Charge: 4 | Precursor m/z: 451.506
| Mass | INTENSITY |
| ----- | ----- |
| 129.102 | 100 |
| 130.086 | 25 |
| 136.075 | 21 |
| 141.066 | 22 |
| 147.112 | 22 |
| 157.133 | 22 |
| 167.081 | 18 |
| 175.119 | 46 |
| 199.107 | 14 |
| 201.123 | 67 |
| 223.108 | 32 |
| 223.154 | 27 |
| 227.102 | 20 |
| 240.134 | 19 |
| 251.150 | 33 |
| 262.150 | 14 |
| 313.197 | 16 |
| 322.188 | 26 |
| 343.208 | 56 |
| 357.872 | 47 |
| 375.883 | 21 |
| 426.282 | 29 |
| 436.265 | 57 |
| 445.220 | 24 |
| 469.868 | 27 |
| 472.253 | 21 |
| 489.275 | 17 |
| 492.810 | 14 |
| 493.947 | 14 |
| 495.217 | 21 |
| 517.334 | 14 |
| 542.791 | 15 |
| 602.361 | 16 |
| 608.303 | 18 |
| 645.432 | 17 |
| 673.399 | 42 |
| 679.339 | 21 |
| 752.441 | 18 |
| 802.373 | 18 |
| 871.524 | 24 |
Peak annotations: 129.102 -> y1-H2O; 130.086 -> y1-NH3; 141.066 -> b1; 147.112 -> y1; 436.265 -> y7++; 492.810 -> y8++; 517.334 -> y4; 645.432 -> y5; 871.524 -> y7
Rank 1: [Carbamyl]-PALHIEDLPEKEKLK
How sure: 0.90
Chemical formula: C81H135N21O25
Bonds covered: 6 of 14
Protein match: Guanine nucleotide-binding protein G(I)/G(S)/G(O) subunit gamma-11 (GNG11, P61952)
Species: Homo sapiens
Precursor neutral mass: 1801.995 Da
Stretches of unproven order: A2-D7, P9-E10, E12-L14

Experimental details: Sample source (organism): Homo sapiens. The sample: material: lung tissue; clinical group: adjacent non-tumor lung; method: label-free LC-MS/MS, Q Exactive, basic reversed-phase fractionation; fraction: bRPLC fraction 10. Cleavage enzyme: trypsin. Peptides were fragmented with HCD.